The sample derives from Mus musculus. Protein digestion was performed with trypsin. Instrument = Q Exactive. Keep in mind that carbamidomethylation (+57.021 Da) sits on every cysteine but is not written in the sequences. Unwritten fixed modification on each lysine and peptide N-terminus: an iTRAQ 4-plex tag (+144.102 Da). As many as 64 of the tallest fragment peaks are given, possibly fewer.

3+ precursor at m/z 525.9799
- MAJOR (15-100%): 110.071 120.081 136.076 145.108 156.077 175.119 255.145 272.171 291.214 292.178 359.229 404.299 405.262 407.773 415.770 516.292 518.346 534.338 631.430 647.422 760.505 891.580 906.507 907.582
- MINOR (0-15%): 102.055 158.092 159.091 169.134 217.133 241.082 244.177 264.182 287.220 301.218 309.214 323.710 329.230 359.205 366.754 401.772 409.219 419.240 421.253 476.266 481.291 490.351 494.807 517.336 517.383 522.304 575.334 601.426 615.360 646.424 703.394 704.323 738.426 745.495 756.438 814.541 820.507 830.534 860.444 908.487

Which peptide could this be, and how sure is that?
#1 KLAVNM[Oxidation]VPFPR | 99%

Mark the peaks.
120.081 imm F
145.108 tag ion
158.092 y1-NH3
175.119 y1
255.145 y2-NH3
272.171 y2
301.218 b3 2+
407.773 b5 2+
419.240 y3
481.291 b6 2+
516.292 y4
601.426 b3
615.360 y5
814.541 b5

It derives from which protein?
Tubulin beta-3 chain (Tubb3, Q9ERD7), residues 252 to 262; it is shared, with other genes numbering 7.

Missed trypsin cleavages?
1 in total, after K1.

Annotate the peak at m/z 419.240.
At m/z 419.240: y3, corresponding to the last 3 residues (FPR), charge 1+.